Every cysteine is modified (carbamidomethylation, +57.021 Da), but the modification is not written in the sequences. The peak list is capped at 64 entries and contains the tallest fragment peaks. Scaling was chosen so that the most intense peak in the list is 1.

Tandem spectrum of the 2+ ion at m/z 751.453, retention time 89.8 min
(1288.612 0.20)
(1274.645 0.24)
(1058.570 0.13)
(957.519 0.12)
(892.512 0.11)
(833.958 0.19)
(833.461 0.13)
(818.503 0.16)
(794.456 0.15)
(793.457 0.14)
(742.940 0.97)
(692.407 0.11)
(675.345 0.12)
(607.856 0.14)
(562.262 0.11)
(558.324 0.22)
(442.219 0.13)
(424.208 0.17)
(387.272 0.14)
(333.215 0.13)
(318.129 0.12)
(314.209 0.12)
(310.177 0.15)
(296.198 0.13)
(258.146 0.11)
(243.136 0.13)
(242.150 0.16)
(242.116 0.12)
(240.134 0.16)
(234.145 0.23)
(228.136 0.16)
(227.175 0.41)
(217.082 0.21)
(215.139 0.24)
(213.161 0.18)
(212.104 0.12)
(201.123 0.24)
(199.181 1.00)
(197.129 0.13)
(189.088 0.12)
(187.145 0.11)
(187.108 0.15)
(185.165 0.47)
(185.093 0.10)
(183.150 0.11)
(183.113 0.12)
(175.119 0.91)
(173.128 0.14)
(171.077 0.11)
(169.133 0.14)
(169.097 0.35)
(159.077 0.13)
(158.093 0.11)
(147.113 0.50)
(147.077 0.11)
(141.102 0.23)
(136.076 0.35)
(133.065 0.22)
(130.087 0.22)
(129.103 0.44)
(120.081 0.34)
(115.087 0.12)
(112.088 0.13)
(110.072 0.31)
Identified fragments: 175.119 (y1 +R) | 387.272 (y3 +VL) | 892.512 (y8) | 818.503 (b7) | 558.324 (b10++ +PAE) | 607.856 (b11++ +V) | 158.093 (y1-NH3) | 742.940 (p-NH3++) | 240.134 (int APA) | 110.072 (H immonium) | 112.088 (R-NH3 immonium)
Peptide candidates:
1. RLINLHAPAEVLR (prob. 0.90)
Molecular formula: C67H116N22O17; Calculated monoisotopic mass: 1500.8889 Da; Intensity explained: 24%; Bond coverage: 5 of 12; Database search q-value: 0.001; Protein: Small ribosomal subunit protein uS10 (rps-20, Q8WQA8); Organism: Caenorhabditis elegans; Stretches of unproven order: R1-L5, H6-A7, P8-E10

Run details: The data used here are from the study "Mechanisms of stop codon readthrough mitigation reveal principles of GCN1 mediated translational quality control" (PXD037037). Organisms in this study: Caenorhabditis elegans and Homo sapiens. Protein digestion was performed with trypsin. Recorded with HCD fragmentation (instrument: Q Exactive HF).